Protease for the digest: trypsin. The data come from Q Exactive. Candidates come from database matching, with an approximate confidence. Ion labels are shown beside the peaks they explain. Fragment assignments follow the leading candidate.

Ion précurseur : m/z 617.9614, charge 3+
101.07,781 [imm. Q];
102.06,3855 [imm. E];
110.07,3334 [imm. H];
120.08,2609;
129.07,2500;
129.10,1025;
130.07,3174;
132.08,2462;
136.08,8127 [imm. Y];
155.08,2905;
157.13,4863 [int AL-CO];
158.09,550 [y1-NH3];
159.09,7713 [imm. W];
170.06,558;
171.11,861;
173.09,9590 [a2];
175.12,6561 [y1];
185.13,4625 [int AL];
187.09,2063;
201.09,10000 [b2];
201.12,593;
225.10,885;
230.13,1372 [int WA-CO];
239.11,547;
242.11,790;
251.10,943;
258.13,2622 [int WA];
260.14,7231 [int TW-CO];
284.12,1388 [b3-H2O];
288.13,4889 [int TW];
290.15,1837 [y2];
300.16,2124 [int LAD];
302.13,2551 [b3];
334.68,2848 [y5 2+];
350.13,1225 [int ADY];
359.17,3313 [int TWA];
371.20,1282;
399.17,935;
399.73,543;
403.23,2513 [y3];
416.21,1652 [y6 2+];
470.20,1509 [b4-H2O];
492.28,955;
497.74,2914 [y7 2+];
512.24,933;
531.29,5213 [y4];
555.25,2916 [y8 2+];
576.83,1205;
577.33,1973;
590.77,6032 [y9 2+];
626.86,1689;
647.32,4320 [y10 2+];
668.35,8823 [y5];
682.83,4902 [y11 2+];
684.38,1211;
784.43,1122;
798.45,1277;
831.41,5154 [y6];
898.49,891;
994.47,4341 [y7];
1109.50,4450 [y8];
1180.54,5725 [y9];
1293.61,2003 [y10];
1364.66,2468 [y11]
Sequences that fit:
- AETWALADYYHQLDR (0.99)
Mods: none
Elemental formula: C84H118N22O26
Calculated mass: 1850.8588 Da
Explained intensity: 81%
Measured neutral mass: 1850.862 Da